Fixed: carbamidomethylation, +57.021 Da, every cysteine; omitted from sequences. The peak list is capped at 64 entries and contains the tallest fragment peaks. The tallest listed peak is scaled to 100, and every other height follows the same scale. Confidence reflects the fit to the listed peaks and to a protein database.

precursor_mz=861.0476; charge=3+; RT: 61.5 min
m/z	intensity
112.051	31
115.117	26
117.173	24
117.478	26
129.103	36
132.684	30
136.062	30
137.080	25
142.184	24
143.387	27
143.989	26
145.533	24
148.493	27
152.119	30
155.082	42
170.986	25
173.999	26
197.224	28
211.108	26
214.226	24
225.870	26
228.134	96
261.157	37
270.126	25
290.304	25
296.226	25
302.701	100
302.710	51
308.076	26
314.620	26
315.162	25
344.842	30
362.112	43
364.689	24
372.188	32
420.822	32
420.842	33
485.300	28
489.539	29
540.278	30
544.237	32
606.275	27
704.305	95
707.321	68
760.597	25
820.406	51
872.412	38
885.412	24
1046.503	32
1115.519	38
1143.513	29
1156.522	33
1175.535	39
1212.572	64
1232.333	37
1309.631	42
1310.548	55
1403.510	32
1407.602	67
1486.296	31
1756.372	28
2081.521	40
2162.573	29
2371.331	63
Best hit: VQTDAQQTSQSPPS[Phospho]PELTSEENK (fairly confident)
PTMs: phosphorylation on S14; Formula: C102H166N29O47P; Intensity explained: 38%; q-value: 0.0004; Protein match: Heat shock protein 105 kDa (HSPH1, Q92598); Organism: Homo sapiens; Peptide ends: one end was not made by the enzyme; Stretches of unproven order: V1-Q2, T3-T8, S9-S11, P13-S14, P15-E16, S19-E21, N22-K23
Ion assignments: y2 at 261.157; y5 at 606.275; y6 at 707.321; y7 at 820.406; y9 at 1046.503; y11 at 1310.548; y12 at 1407.602; y12^2 at 704.305; b2 at 228.134; b8 at 872.412; y1-H2O at 129.103; y3-H2O at 372.188; y10-H3PO4 at 1115.519; y11-H3PO4 at 1212.572; y12-H3PO4 at 1309.631; b2-NH3 at 211.108; b11-H2O at 1156.522; internal-PPS[Phospho] at 362.112

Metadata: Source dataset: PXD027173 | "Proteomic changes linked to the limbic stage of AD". The sample was sourced from Homo sapiens. Postmortem brain regions affected in the limbic stage of Alzheimer's disease (Braak III-IV) were compared with control brains by global proteomics, acetylation stoichiometry and phosphoproteomics. The regions are total hippocampus, CA1, entorhinal cortex and perirhinal cortex. Only 7 runs are deposited here, all from Alzheimer's disease tissue, mostly phosphoproteome runs. Conditions of this sample: material: brain tissue, CA1 field of hippocampus; clinical group: Alzheimer's disease (Braak stage III-IV); extract: Fe(III)-IMAC phosphopeptide enrichment. Enzymatic digestion was performed using trypsin. MS2 spectra: HCD, acquired on Q Exactive HF.